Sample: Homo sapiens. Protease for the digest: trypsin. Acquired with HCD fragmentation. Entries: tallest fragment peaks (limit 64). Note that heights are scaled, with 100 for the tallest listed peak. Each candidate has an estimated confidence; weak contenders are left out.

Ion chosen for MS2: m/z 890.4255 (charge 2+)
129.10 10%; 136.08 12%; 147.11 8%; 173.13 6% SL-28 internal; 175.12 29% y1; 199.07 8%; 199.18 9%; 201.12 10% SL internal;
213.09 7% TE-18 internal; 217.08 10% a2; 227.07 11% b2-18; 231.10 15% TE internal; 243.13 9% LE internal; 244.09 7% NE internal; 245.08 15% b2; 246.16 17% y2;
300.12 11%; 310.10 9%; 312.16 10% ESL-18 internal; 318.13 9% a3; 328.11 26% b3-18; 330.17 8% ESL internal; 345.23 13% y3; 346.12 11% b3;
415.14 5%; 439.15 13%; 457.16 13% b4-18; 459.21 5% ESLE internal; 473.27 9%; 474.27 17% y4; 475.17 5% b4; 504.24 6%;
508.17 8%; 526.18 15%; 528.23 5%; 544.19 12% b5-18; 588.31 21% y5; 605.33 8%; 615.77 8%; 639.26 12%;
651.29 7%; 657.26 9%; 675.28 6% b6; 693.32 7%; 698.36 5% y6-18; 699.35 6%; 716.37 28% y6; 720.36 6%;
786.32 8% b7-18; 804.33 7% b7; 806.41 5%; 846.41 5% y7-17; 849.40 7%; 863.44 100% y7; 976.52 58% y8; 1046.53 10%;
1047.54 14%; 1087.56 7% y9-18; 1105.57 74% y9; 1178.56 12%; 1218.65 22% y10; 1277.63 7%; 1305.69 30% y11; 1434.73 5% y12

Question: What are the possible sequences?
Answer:
* EDTESLEIFQNEVAR: 99%

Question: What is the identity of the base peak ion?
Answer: The ion observed at m/z 863.44 is y7. It represents the last 7 residues (FQNEVAR), charge 1+.